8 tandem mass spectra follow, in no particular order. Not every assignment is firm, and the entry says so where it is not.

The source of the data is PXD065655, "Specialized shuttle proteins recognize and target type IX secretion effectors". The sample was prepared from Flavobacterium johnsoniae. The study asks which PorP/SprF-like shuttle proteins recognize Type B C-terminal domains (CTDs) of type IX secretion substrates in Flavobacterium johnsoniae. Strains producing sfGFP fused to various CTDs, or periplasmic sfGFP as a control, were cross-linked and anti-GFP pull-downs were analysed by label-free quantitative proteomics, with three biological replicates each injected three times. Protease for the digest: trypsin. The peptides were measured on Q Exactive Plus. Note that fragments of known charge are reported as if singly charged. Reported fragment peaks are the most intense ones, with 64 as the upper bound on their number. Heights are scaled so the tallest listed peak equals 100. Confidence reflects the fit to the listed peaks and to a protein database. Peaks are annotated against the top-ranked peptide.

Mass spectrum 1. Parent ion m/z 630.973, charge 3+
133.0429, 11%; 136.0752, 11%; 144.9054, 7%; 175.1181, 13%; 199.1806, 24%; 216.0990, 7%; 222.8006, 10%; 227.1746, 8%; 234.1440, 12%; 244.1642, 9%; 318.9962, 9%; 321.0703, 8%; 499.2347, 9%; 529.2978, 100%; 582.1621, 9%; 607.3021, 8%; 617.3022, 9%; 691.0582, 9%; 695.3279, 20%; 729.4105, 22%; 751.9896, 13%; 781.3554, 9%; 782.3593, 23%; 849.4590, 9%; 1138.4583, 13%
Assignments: y2 (244.1642); y5 (529.2978); y7 (729.4105); b2 (227.1746); a2 (199.1806); internal TN (216.0990); Imm-C(cam) (133.0429)
Match: IITNAQGSC(cam)GC(cam)TVPTSPK
ID confidence: 90%
Other candidates: none
PTMs: carbamidomethylation on C9 and carbamidomethylation on C11 | Calculated monoisotopic mass: 1889.8975 Da | Bond coverage: 4 of 17 | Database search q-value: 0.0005 | Cleavage: one end was not made by the enzyme | Residues the ladder does not order: T3-C11, T12-V13, P14-S16, P17-K18

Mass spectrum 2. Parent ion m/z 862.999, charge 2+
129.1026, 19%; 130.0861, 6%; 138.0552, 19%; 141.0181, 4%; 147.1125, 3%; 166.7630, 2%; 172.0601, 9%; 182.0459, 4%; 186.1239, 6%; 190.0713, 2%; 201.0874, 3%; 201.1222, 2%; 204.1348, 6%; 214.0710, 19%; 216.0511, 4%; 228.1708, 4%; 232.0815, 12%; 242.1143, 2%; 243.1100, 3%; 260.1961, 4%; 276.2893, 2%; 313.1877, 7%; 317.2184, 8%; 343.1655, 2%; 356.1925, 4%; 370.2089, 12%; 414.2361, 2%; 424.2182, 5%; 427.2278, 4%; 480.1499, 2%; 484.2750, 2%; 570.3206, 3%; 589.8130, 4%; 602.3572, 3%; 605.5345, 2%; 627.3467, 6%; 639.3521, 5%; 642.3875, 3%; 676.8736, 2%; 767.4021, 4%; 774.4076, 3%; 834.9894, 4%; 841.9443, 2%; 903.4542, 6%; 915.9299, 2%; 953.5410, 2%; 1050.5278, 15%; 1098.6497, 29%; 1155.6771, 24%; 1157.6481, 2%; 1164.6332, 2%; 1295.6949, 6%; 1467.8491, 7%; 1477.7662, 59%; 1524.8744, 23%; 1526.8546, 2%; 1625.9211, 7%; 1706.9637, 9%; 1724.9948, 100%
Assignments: y1 (147.1125); y2 (260.1961); y10 (1098.6497); y11^2 (642.3875); y13 (1467.8491); y14 (1524.8744); y15 (1625.9211); b2 (201.1222); b6 (627.3467); y1-H2O (129.1026); y1-NH3 (130.0861); b5-H2O (424.2182); precursor (1724.9948)
Match: VTGPSK(cam)PSSVIQNIIK
ID confidence: 55%
Other candidates: VTGPSKPSSVIQNIIK(cam), probability 5%; anything else, probability 40%
Localization is not certain.

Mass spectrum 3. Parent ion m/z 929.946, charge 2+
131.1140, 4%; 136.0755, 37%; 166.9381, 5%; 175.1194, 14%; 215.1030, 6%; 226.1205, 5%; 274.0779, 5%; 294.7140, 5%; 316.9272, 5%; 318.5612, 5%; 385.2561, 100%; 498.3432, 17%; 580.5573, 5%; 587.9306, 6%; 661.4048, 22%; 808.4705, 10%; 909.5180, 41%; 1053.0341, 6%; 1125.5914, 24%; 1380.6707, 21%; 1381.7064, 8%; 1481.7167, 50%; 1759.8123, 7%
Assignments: y1 (175.1194); y3 (385.2561); y4 (498.3432); y5 (661.4048); y6 (808.4705); y7 (909.5180); y9 (1125.5914); y12 (1380.6707); y13 (1481.7167); y15 (1759.8123); b2 (215.1030); Imm-Y (136.0755)
Match: VDYTD(-h2o)GTSETFYIPLR
ID confidence: 60%
Other candidates: VDYTDGT(-h2o)SETFYIPLR, probability 25%; anything else, probability 15%
Localization is not certain.

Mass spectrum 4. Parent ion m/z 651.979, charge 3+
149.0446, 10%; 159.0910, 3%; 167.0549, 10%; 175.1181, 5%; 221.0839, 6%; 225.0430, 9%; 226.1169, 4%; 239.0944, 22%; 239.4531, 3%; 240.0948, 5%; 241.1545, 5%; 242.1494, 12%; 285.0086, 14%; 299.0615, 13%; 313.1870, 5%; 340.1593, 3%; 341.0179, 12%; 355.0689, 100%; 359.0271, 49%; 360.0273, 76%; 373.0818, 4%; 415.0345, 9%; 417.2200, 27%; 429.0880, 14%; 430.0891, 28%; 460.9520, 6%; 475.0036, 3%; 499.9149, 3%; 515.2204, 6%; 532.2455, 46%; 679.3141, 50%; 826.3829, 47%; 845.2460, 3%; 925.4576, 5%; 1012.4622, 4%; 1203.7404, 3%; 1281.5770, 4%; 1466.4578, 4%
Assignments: y1 (175.1181); y4 (417.2200); y5 (532.2455); y6 (679.3141); y6^2 (340.1593); y7 (826.3829); y8 (925.4576); b2 (242.1494); b3 (313.1870); y5-NH3 (515.2204); Imm-W (159.0910)
Match: IQAWNNGTGSVFFN(deam)GANR
ID confidence: 90%
Other candidates: none
PTMs: deamidation on N14 | Calculated monoisotopic mass: 1952.9129 Da | Bond coverage: 8 of 17 | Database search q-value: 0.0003 | Residues the ladder does not order: I1-Q2, W4-S10, G15-N17

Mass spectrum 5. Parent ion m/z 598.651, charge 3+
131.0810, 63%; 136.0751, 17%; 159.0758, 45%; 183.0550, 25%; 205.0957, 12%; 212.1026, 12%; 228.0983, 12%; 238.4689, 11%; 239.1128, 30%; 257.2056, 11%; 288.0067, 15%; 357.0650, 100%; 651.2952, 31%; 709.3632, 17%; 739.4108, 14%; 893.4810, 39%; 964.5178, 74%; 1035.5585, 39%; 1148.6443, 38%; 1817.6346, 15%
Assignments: y5 (709.3632); y7 (893.4810); y8 (964.5178); y9 (1035.5585); y10 (1148.6443); y13^2 (739.4108); b2 (159.0758); b3-H2O (228.0983); a2 (131.0810); Imm-Y (136.0751)
Match: SASASEILAAAIQDYKR
ID confidence: 90%
Other candidates: none
PTMs: none | Calculated monoisotopic mass: 1792.9319 Da | Bond coverage: 7 of 16 | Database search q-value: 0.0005 | Cleavage: one end was not made by the enzyme | Residues the ladder does not order: S1-A2, S3-A4, S5-I7, A11-I12, Q13-R17

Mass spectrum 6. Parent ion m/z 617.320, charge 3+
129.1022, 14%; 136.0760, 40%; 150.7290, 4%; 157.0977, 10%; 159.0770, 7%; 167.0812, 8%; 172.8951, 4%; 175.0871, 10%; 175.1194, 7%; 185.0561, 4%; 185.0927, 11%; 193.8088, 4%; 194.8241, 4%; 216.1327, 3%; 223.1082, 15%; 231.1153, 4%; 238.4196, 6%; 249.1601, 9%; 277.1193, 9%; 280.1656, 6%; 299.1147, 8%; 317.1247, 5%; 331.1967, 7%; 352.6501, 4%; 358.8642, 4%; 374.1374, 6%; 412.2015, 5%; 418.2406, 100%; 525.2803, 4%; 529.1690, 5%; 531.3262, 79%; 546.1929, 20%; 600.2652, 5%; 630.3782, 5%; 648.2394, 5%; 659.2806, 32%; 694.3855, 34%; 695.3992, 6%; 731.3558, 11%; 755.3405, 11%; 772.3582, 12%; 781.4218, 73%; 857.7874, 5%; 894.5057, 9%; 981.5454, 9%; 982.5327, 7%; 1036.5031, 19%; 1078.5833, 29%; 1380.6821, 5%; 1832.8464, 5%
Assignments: y1 (175.1194); y4 (418.2406); y5 (531.3262); y6 (694.3855); y7 (781.4218); y8 (894.5057); y9 (981.5454); y10 (1078.5833); b4 (546.1929); b5 (659.2806); b6 (772.3582); b4-NH3 (529.1690); b6-NH3 (755.3405); internal GV-CO (129.1022); internal GV (157.0977); internal PS-H2O (167.0812); internal PS (185.0927); internal NW(ox) (317.1247); Imm-Y (136.0760)
Match: DNW(ox)NILPSLSYIGVSR
ID confidence: 70%
Other candidates: anything else, probability 30%

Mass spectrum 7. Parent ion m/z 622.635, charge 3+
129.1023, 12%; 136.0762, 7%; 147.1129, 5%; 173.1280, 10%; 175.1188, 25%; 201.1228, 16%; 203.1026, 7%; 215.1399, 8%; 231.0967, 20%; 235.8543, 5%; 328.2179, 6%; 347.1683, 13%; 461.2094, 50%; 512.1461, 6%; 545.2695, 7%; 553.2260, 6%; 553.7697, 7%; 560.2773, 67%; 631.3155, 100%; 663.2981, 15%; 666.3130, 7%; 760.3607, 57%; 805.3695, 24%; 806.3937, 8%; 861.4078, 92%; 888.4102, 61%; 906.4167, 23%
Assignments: y1 (175.1188); y3 (347.1683); y4 (461.2094); y5 (560.2773); y6 (631.3155); y7 (760.3607); y8 (861.4078); b5 (663.2981); b7 (805.3695); b8 (906.4167); b10^2 (553.7697); b8-H2O (888.4102); internal TV-CO (173.1280); internal TV (201.1228); internal TE-CO (203.1026); internal TE (231.0967); Imm-Y (136.0762)
Match: (ac)-KYEAEAATVTEAVNGDR
ID confidence: 35%
Other candidates: anything else, probability 65%

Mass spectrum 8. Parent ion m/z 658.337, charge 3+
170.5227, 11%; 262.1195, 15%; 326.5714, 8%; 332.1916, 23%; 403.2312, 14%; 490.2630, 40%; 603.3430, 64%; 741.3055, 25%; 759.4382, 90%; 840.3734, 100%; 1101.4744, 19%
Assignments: y3 (332.1916); y4 (403.2312); y5 (490.2630); y6 (603.3430); y8 (759.4382); b7 (741.3055); b8 (840.3734); b10 (1101.4744); internal FN (262.1195)
Match: DPN(deam)NADLVFNLGVLSANAK
ID confidence: 45%
Other candidates: DPNN(deam)ADLVFNLGVLSANAK, probability 40%; anything else, probability 15%
Localization is not certain.